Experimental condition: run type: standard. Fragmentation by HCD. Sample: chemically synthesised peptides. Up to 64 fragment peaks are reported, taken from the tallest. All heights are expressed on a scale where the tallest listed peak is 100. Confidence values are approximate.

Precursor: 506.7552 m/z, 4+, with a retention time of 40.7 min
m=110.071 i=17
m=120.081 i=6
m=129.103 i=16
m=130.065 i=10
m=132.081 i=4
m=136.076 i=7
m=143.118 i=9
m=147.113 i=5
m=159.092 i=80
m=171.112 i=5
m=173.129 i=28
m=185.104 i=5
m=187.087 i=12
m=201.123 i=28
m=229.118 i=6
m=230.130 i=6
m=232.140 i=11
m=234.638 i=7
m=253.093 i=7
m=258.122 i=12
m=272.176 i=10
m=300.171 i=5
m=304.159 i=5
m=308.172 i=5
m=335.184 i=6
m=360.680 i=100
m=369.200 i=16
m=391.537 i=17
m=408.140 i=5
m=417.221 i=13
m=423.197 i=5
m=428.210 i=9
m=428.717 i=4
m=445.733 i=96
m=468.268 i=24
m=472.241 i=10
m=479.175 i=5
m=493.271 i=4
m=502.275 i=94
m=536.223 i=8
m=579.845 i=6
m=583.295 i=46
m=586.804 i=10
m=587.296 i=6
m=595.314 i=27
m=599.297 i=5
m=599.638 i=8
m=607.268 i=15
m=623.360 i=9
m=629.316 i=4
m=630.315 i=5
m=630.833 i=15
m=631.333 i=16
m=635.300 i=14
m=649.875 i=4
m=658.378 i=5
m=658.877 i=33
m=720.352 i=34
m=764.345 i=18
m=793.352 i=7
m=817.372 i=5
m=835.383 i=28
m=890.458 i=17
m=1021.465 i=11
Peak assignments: 232.140 (y2); 369.200 (y3); 185.104 (y3^2); 468.268 (y4); 234.638 (y4^2); 583.295 (y5); 720.352 (y6); 360.680 (y6^2); 417.221 (y7^2); 890.458 (y8); 445.733 (y8^2); 502.275 (y9^2); 335.184 (y9^3); 595.314 (y10^2); 630.833 (y11^2); 599.297 (y15^3); 229.118 (b2); 472.241 (b4); 635.300 (b5); 764.345 (b6); 835.383 (b7); 1021.465 (b8); 493.271 (y9-18^2); 586.804 (y10-17^2); 817.372 (b7-18); 201.123 (a2); 143.118 (int LG-28); 171.112 (int LG); 230.130 (int AW-28); 253.093 (int HD); 258.122 (int AW); 272.176 (int WL-28); 300.171 (int WL); 308.172 (int GIH); 408.140 (int DYE); 423.197 (int GIHD); 479.175 (int DYEA); 110.071 (immonium H); 136.076 (immonium Y); 159.092 (immonium W); 631.333 (y11^2 13C)
Likeliest peptide: DLKDYEAWLGIHDVHGR
Probability: 99%
Formula: C91H134N26O27
Calculated mass: 2022.9912 Da
Share of listed intensity explained: 79%
Bond coverage: 13 of 16